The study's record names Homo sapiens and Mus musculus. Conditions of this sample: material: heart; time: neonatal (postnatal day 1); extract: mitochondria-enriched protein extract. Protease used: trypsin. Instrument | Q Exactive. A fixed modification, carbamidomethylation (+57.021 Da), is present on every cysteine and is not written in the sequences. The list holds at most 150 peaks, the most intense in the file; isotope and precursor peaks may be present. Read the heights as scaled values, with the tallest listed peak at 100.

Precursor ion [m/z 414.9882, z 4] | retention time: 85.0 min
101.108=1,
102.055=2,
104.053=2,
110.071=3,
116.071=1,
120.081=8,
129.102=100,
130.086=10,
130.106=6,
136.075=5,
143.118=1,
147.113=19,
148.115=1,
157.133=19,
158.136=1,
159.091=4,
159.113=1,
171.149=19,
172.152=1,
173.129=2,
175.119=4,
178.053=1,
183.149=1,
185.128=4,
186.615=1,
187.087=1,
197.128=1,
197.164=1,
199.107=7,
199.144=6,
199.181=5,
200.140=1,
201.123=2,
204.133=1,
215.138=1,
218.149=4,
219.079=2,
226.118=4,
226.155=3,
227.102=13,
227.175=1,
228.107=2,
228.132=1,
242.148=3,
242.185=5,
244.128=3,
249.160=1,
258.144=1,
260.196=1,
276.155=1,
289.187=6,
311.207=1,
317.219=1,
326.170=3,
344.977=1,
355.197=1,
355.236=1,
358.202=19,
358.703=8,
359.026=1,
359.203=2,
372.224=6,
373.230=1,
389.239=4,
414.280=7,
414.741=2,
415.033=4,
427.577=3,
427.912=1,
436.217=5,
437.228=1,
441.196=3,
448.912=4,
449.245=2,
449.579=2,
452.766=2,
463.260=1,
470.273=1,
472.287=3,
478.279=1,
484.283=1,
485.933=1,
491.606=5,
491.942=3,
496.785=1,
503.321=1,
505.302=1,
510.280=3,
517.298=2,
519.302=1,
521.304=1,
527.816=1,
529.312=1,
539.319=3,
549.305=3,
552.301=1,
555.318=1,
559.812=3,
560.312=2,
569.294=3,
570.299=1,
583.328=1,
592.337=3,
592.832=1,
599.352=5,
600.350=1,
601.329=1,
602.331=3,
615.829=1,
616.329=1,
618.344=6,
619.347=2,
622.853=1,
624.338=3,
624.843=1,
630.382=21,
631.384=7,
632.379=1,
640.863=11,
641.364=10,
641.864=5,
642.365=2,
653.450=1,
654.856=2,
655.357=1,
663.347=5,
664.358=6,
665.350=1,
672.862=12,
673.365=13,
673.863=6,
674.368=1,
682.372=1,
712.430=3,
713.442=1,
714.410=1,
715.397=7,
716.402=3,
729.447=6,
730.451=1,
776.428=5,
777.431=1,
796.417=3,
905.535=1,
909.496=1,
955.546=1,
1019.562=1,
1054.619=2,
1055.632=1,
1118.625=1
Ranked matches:
1. ALKPEVDKLNIM[+15.9949]AAK: 0.99
Theoretical neutral mass: 1655.9280 Da
Matched intensity: 56%
Backbone bonds with an ion: 13 of 14
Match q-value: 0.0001
Residues whose order the peaks leave open: A1-L2
Interpreted peaks:
- y1 +K, 147.11
- y2 +A, 218.15
- y3 +A, 289.19
- y4 +M[+15.9949], 436.22
- y5 +I, 549.31
- y6 +N, 663.35
- y7 +L, 776.43
- y8^2 +K, 452.77
- y9 +D, 1019.56
- y9^2, 510.28
- y10 +V, 1118.63
- y10^2, 559.81
- y11^2 +E, 624.34
- y12^2 +P, 672.86
- y12^3, 448.91
- y13^3 +K, 491.61
- b2 +AL, 185.13
- b5 +KPE, 539.32
- y1-H2O, 129.10
- y1-NH3, 130.09
- y2-H2O, 200.14
- y2-NH3, 201.12
- y4-CH4SO, 372.22
- y6-CH4SO, 599.35
- y7-CH4SO, 712.43
- y9-CH4SO^2, 478.28
- y10-CH4SO, 1054.62
- y10-CH4SO^2, 527.82
- y11-CH4SO^2, 592.34
- y11-NH3^2, 615.83
- y12-CH4SO^2, 640.86
- y12-NH3^2, 664.36
- b4-NH3^2, 197.13
- b5-H2O, 521.30
- a2, 157.13
- internal PEV, 326.17
- internal KPE, 355.20
- internal PEVD, 441.20
- internal PEVDK, 569.29
- internal PEVDKL, 682.37
- K immonium, 101.11
- E immonium, 102.06
- M immonium, 104.05
- y1-H2O+i, 130.11
- y1+i, 148.12
- a2+i, 158.14
- y4-CH4SO+i, 373.23
- y12^3+i, 449.25
- y12^3+2i, 449.58
- y13^3+i, 491.94
- y10^2+i, 560.31
- internal PEVDK+i, 570.30
- y6-CH4SO+i, 600.35
- y11-NH3^2+i, 616.33
- y11^2+i, 624.84
- y12-CH4SO^2+i, 641.36
- y12-CH4SO^2+2i, 641.86
- y12-CH4SO^2+3i, 642.37
- y12^2+i, 673.37
- y12^2+2i, 673.86
- y12^2+3i, 674.37
- y7+i, 777.43